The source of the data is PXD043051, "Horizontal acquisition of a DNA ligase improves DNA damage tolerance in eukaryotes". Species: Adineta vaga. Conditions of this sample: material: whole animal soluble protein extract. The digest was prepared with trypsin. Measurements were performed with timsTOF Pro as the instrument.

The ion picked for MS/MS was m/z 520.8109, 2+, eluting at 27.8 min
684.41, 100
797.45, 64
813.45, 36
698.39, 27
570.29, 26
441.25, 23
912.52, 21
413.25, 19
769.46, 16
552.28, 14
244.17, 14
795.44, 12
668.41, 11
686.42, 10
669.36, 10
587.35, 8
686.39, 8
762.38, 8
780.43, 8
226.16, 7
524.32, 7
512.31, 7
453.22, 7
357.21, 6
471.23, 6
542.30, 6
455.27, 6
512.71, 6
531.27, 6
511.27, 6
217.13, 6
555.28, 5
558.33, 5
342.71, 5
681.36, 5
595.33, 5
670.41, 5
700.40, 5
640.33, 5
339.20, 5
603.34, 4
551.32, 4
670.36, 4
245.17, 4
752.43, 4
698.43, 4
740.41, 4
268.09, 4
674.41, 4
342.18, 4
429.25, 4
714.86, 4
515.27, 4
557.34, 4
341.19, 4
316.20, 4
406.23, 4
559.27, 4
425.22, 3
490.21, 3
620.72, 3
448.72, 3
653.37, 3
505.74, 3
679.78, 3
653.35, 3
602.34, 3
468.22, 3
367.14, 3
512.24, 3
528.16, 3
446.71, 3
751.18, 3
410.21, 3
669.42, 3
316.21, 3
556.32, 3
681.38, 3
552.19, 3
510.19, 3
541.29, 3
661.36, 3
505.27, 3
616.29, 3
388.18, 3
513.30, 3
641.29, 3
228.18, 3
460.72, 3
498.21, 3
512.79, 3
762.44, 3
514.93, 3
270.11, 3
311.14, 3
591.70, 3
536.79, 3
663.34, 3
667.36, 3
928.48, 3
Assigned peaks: 244.17 = y2 +PK, 587.35 = y5 +PFV, 684.41 = y6 +P, 342.71 = y6(2+), 813.45 = y7 +E, 912.52 = y8 +V, 357.21 = b3 +KVE, 551.32 = b5 +PP, 698.39 = b6 +F, 797.45 = b7 +V, 226.16 = y2-H2O, 795.44 = y7-H2O, 339.20 = b3-H2O, 681.36 = b6-NH3, 780.43 = b7-NH3, 769.46 = a7, 342.18 = internal PPF, 441.25 = internal PPFV, 471.23 = internal EPPF
Match: KVEPPFVPK
Confidence: high
Other contenders: none found
PTMs: none | Chemical formula: C51H81N11O12 | Calculated mass: 1039.6066 Da | Error: +0.6 ppm | Bond coverage: 7 of 8